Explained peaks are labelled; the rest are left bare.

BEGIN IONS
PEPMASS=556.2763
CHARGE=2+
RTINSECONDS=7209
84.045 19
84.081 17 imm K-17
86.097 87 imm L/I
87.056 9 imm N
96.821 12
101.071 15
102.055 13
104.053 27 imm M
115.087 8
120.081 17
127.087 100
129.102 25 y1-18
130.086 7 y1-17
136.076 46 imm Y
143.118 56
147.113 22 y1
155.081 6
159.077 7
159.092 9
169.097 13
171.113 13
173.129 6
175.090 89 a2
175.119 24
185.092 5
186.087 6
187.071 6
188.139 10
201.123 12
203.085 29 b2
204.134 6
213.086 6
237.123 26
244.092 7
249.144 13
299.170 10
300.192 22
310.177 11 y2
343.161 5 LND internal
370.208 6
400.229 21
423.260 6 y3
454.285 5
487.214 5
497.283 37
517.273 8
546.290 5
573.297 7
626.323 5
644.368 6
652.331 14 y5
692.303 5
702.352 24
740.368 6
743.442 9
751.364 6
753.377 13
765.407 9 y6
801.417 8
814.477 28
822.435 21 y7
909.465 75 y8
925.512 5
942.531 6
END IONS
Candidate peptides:
#1 AMSGLNDLYK | firm, 99%
Formula: C48H78N12O16S
Theoretical neutral mass: 1110.5379 Da
Precursor error: +0.1 ppm
Share of listed intensity explained: 43%
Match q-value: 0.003
Observed mass: 1110.538 Da
Specificity: one end was not made by the enzyme
Residues the ladder does not order: A1-M2, N6-D7

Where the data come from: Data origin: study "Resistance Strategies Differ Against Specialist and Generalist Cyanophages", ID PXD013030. Recorded for this sample: organism: Synechococcus; treatment: uninfected. Digestion: trypsin. The mass spectrometer used was Q Exactive, with HCD as the fragmentation method.